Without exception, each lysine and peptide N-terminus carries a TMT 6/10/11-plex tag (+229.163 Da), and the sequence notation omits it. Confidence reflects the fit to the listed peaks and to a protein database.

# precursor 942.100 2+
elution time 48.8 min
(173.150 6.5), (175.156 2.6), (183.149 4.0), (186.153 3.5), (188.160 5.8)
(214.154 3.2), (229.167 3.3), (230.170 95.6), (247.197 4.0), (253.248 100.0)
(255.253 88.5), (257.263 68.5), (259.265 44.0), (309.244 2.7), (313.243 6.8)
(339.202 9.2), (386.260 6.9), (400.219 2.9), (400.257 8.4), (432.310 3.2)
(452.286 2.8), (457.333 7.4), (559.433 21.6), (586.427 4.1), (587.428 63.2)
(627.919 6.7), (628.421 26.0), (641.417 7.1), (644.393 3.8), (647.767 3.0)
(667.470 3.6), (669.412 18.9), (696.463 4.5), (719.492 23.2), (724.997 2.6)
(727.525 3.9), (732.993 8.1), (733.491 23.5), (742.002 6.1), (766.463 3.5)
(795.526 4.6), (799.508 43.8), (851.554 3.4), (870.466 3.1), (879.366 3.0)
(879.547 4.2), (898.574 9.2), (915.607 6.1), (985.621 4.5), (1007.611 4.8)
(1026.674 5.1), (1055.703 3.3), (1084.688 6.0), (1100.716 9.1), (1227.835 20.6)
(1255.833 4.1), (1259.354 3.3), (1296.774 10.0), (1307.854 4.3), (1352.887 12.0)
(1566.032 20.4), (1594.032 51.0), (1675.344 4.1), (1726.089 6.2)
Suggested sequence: KPDVKPIQITG, 0.99
Modified residues: only the fixed ones | Molecular formula: C78[13C]12H154N17[15N]3O22 | Intensity explained: 48% | Bonds covered: 7 of 10 | Protein: SHSP domain-containing protein (KIW84_021204, A0A9D5B531) | Taxon: Pisum sativum | Observed mass: 1882.185 Da
Labelled peaks:
y7+: 985.62
y8+ +V: 1084.69
y10+ +PD: 1296.77
b1+ +K: 587.43
b3+ +PD: 799.51
b4+ +V: 898.57
b5+ +K: 1255.83
b5++: 628.42
b6+ +P: 1352.89
b7++ +I: 733.49
b8+ +Q: 1594.03
y4-H2O+: 400.22
a1+: 559.43
a5+: 1227.84
a8+: 1566.03
PIQ internal: 339.20
PIQI internal: 452.29
VKPI internal: 667.47
PDVK internal: 669.41
KPIQ internal: 696.46
PDVKP internal: 766.46
PDVKPI internal: 879.55
tag ion: 230.17

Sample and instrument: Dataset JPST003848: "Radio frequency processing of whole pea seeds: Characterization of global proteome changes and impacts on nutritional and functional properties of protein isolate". Origin (species): Lathyrus oleraceus subsp. oleraceus. Peptides were produced with trypsin as the protease. Acquired on Q Exactive.